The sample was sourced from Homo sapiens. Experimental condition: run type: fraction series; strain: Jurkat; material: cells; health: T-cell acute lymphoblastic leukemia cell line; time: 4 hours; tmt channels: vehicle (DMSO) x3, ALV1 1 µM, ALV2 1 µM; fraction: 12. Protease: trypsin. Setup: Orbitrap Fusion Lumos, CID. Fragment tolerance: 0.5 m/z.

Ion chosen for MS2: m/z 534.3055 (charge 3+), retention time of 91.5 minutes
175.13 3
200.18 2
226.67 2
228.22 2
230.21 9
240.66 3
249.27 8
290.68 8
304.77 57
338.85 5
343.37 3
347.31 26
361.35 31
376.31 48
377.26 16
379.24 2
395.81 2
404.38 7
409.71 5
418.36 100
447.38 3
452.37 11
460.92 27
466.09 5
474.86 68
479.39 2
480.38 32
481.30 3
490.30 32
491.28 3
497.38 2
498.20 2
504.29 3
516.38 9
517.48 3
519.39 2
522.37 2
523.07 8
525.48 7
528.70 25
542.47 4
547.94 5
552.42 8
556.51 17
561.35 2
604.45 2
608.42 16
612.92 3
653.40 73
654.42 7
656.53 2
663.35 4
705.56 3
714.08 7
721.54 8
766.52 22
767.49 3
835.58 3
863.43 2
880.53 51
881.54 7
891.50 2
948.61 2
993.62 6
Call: [TMT6plex]-LHQINIYLSDR (0.99)
Formula: C69[13C]4H118N19[15N]O20
Precursor mass error: +0.7 ppm
Bonds covered: 9 of 10
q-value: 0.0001
From protein: Polypeptide N-acetylgalactosaminyltransferase 12 (GALNT12, Q8IXK2)
Protein positions: 100-110
Measured neutral mass: 1599.895 Da
Matched peaks: 175.13 -> y(1), 377.26 -> y(3), 490.30 -> y(4), 653.40 -> y(5), 766.52 -> y(6), 880.53 -> y(7), 993.62 -> y(8), 497.38 -> y(8)^2, 561.35 -> y(9)^2, 343.37 -> b(1), 480.38 -> b(2), 608.42 -> b(3), 304.77 -> b(3)^2, 721.54 -> b(4), 361.35 -> b(4)^2, 835.58 -> b(5), 418.36 -> b(5)^2, 948.61 -> b(6), 474.86 -> b(6)^2, 556.51 -> b(7)^2, 612.92 -> b(8)^2, 714.08 -> b(10)^2, 452.37 -> a(2), 528.70 -> precursor-H2O^3, 481.30 -> b(2) M+1, 491.28 -> y(4) M+1, 654.42 -> y(5) M+1, 767.49 -> y(6) M+1, 881.54 -> y(7) M+1